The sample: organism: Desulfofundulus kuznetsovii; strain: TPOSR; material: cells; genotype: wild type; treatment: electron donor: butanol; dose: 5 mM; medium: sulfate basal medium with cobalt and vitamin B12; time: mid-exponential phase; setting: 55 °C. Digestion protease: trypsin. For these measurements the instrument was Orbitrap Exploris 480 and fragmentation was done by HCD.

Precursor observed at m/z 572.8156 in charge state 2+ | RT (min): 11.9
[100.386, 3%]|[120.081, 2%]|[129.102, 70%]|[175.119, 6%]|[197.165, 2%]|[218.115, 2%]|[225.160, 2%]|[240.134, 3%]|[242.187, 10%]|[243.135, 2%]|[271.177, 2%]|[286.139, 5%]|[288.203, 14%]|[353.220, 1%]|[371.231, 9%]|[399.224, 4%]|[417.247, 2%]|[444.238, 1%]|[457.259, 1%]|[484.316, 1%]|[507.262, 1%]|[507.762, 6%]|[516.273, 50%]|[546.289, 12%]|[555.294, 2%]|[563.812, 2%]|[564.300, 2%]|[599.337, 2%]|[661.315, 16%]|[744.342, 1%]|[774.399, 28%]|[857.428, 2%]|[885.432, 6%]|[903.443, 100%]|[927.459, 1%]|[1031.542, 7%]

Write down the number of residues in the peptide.
9 residues.

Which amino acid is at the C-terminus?
The residue is arginine (R).

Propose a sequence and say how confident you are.
IKELDEEIR
Chance of being right: 99%
Other candidates: none close

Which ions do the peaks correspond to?
ion	m/z
y(1)	175.119
b(2)-NH3	225.160
b(2)	242.187
int EL	243.135
y(2)-NH3	271.177
y(2)	288.203
b(3)-H2O	353.220
b(3)	371.231
y(3)	417.247
b(4)	484.316
y(8)-H2O²⁺	507.262
y(8)-NH3²⁺	507.762
y(8)²⁺	516.273
y(4)	546.289
precursor-H2O²⁺	563.812
precursor-NH3²⁺	564.300
b(5)	599.337
y(5)	661.315
y(6)	774.399
b(7)	857.428
y(7)-H2O	885.432
y(7)	903.443
y(8)	1031.542

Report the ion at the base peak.
The peak at m/z 903.443 comes from y(7), that is, the last 7 residues (ELDEEIR), charge 1+.

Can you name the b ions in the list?
b2, b3, b4, b5 and b7.

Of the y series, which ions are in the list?
y1, y2, y3, y4, y5, y6, y7 and y8.

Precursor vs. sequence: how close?
The theoretical m/z is 572.8141, which gives an error of +2.7 ppm.